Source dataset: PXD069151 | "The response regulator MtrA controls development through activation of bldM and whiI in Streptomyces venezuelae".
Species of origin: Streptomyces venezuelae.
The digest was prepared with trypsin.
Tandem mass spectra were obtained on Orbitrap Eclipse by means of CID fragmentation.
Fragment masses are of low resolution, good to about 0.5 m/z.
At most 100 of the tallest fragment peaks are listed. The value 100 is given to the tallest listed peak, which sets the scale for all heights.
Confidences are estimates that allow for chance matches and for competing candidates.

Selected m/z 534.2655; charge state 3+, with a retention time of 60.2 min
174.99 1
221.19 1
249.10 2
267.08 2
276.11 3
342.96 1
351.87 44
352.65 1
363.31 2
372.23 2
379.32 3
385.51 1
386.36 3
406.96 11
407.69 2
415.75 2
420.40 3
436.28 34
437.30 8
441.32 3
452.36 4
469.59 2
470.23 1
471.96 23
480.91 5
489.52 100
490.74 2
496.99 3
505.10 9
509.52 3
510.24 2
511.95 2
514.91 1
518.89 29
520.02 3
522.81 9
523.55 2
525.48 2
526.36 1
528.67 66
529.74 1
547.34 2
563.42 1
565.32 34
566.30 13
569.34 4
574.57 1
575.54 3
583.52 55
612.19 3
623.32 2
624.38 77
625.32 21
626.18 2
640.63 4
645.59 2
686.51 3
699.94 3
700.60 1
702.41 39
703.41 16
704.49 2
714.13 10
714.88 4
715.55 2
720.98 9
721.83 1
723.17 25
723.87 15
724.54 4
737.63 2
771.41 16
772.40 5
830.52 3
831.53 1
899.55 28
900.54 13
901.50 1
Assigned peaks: y3 = 379.32 | y4 = 436.28 | y5 = 565.32 | y6 = 702.41 | y6^2+ = 351.87 | y7 = 830.52 | y8^2+ = 489.52 | y10^2+ = 575.54 | b1 = 452.36 | b3 = 624.38 | b4 = 771.41 | b5 = 899.55 | b6^2+ = 518.89 | b7^2+ = 583.52 | b10^2+ = 714.13 | y7-18^2+ = 406.96 | b5-18^2+ = 441.32 | p-18^3+ = 528.67 | y4 isotope = 437.30 | y5 isotope = 566.30 | b3 isotope = 625.32 | y6 isotope = 703.41 | b4 isotope = 772.40 | y7 isotope = 831.53 | b5 isotope = 900.54
Proposed sequence: (tmtpro)-FGDFQHEGGFR
Match probability: 99%
Elemental formula: C67[13C]7H102N18[15N]2O20; Monoisotopic mass: 1599.7755 Da; Error: -0.5 ppm; Bonds covered: 8 of 10; Organism: Streptomyces venezuelae; Order taken from the database: G2-D3, G9-F10